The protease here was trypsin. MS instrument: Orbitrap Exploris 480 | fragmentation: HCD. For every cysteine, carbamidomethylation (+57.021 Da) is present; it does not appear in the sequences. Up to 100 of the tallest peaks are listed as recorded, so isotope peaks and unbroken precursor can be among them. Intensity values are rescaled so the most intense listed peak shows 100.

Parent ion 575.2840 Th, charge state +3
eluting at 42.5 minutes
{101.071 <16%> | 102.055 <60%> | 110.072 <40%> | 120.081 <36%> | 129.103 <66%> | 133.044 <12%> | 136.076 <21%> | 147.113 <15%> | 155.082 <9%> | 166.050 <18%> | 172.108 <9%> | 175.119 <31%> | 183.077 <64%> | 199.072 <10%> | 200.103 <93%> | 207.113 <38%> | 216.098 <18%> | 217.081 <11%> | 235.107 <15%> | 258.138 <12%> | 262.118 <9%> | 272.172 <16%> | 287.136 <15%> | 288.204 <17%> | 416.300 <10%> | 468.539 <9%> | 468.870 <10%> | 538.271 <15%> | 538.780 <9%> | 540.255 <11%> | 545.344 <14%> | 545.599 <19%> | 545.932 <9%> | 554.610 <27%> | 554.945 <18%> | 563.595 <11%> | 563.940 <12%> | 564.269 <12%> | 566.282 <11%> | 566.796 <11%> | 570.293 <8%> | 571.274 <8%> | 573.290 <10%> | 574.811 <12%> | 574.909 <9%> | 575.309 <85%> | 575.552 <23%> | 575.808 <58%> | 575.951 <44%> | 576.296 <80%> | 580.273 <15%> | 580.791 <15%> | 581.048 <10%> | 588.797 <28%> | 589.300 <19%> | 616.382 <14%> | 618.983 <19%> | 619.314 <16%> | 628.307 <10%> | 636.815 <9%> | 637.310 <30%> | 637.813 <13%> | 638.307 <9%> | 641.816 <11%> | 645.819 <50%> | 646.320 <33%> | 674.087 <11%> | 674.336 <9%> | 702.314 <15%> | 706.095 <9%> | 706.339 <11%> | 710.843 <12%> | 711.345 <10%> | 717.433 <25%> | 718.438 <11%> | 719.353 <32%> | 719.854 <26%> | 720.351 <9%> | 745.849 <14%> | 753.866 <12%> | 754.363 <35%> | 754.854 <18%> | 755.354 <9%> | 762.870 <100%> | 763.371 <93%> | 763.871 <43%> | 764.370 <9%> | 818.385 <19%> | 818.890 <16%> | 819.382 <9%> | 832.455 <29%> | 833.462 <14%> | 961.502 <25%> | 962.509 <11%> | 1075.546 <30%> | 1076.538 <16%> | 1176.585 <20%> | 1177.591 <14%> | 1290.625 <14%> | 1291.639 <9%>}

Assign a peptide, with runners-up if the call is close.
AQSFNTNEDTAEKLR
Est. probability: 99%

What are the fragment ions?
ion	m/z
y1+	175.12
y2+	288.20
y3+	416.30
y4+	545.34
y5+	616.38
y6+	717.43
y7+	832.46
y8+	961.50
y9+	1075.55
y9++	538.27
y10+	1176.59
y10++	588.80
y11+	1290.63
y11++	645.82
y12++	719.35
y13++	762.87
b2+	200.10
b3+	287.14
y11-H2O++	636.82
y11-NH3++	637.31
y12-NH3++	710.84
y13-H2O++	753.87
y13-NH3++	754.36
y14-NH3++	818.39
b2-NH3+	183.08
a2+	172.11
int DT-H2O	199.07
int SF-CO	207.11
int QS	216.10
int DT	217.08
int SF	235.11
int FN	262.12
imm Q	101.07
imm E	102.06
imm F	120.08
y10++ 13C	589.30
y11-NH3++ 13C	637.81
y11++ 13C	646.32
y12-NH3++ 13C	711.35
y6+ 13C	718.44
y12++ 13C	719.85
y12++ 13C2	720.35
y13++ 13C	763.37
y13++ 13C2	763.87
y13++ 13C3	764.37
y14-NH3++ 13C	818.89
y7+ 13C	833.46
y8+ 13C	962.51
y10+ 13C	1177.59
y11+ 13C	1291.64

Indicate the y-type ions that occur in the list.
y1, y2, y3, y4, y5, y6, y7, y8, y9, y10, y11, y12 and y13.

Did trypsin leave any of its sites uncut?
The sequence shows 1: after K13.

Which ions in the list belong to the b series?
b2 and b3.

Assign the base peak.
That's y13++ at m/z 762.870, in other words the last 13 residues (SFNTNEDTAEKLR), charge 2+.